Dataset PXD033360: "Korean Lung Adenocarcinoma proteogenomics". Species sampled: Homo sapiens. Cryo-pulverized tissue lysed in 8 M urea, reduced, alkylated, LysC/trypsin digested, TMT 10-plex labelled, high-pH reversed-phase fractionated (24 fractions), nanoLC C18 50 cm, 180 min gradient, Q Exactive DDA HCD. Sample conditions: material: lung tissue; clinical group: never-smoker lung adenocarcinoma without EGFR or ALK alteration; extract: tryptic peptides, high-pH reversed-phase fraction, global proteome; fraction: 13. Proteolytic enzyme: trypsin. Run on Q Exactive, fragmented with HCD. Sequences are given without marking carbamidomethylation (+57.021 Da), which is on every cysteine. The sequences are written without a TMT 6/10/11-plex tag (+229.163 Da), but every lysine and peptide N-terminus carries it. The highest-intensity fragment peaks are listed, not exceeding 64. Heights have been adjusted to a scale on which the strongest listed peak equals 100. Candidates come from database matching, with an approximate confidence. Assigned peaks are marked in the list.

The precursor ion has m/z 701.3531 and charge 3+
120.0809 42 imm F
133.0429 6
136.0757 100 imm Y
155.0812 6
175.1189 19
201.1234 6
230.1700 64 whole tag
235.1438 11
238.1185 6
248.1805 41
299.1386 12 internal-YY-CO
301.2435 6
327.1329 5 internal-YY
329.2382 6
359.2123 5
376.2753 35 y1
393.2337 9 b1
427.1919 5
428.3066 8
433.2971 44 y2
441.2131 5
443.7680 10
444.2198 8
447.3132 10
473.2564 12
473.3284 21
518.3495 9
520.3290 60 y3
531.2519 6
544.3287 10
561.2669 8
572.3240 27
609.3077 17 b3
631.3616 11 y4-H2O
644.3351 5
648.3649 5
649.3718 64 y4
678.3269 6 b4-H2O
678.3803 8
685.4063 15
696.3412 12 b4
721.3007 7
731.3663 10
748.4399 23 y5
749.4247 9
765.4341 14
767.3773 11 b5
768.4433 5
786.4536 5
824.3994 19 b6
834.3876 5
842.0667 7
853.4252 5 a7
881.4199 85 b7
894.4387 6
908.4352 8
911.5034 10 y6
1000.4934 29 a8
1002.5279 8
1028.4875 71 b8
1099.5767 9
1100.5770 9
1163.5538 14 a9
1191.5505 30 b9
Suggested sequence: YSESAGGFYYVESGK, almost certain
Modifications: only the fixed ones | Formula: C91[13C]8H142N18[15N]2O30 | Calculated mass: 2101.0410 Da | Error: -1.7 ppm | Share of listed intensity explained: 67% | Bonds covered: 13 of 14 | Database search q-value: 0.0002 | Protein match: Nuclear pore complex protein Nup160 (NUP160, Q12769) | Species: Homo sapiens